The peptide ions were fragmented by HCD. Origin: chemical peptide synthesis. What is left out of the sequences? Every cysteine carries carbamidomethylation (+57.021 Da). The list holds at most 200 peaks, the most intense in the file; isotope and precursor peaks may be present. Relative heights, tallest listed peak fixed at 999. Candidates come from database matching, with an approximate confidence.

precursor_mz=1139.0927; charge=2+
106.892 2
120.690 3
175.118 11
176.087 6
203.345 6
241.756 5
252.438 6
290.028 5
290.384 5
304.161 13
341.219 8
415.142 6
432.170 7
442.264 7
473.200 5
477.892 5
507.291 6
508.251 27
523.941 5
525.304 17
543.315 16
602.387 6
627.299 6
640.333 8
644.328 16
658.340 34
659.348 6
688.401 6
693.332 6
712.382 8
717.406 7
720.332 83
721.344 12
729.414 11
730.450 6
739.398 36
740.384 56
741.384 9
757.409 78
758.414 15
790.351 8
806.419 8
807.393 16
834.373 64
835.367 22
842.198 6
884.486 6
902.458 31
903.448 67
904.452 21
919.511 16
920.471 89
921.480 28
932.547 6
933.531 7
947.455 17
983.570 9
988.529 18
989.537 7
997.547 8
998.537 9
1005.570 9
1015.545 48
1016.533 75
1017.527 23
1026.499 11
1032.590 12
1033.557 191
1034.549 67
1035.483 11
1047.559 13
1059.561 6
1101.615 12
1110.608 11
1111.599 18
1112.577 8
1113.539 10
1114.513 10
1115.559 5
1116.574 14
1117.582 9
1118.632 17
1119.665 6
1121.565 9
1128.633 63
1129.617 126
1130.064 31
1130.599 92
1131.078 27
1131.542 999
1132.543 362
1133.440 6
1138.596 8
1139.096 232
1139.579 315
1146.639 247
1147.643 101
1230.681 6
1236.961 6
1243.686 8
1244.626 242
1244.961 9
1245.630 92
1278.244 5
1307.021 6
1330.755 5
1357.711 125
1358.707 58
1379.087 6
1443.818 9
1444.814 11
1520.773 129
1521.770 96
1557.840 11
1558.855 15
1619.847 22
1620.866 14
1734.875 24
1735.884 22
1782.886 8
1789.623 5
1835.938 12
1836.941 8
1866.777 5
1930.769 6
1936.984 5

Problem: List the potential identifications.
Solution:
* LLNTTDVYLLPSLNPDGFER (firm, 99%)

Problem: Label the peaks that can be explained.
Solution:
| m/z | ion |
|---|---|
| 175.12 | y1 |
| 304.16 | y2 |
| 508.25 | y4 |
| 720.33 | y6 |
| 834.37 | y7 |
| 947.46 | y8 |
| 1131.54 | y10 |
| 1244.63 | y11 |
| 1357.71 | y12 |
| 1520.77 | y13 |
| 1619.85 | y14 |
| 1734.88 | y15 |
| 341.22 | b3 |
| 442.26 | b4 |
| 543.32 | b5 |
| 658.34 | b6 |
| 757.41 | b7 |
| 920.47 | b8 |
| 1033.56 | b9 |
| 1146.64 | b10 |
| 1243.69 | b11 |
| 1443.82 | b13 |
| 1557.84 | b14 |
| 1113.54 | y10-H2O |
| 1114.51 | y10-NH3 |
| 525.30 | b5-H2O |
| 640.33 | b6-H2O |
| 739.40 | b7-H2O |
| 740.38 | b7-NH3 |
| 902.46 | b8-H2O |
| 903.45 | b8-NH3 |
| 1015.55 | b9-H2O |
| 1016.53 | b9-NH3 |
| 1128.63 | b10-H2O |
| 1129.62 | b10-NH3 |
| 729.41 | a7 |
| 1139.10 | precursor²⁺ |
| 432.17 | internal NTTD |
| 659.35 | b6 isotope |
| 741.38 | b7-NH3 isotope |
| 758.41 | b7 isotope |
| 904.45 | b8-NH3 isotope |
| 921.48 | b8 isotope |
| 1132.54 | y10 isotope |
| 1147.64 | b10 isotope |
| 1245.63 | y11 isotope |
| 1358.71 | y12 isotope |
| 1444.81 | b13 isotope |
| 1521.77 | y13 isotope |
| 1558.86 | b14 isotope |
| 1735.88 | y15 isotope |

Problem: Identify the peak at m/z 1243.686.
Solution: The ion b11 gives the peak at m/z 1243.686; it corresponds to the first 11 residues (LLNTTDVYLLP), charge 1+.

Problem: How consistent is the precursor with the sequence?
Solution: Calculated m/z 1139.0917 implies an error of +0.9 ppm.

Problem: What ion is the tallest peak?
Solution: m/z 1131.542 is labelled y10, which refers to the last 10 residues (PSLNPDGFER), charge 1+.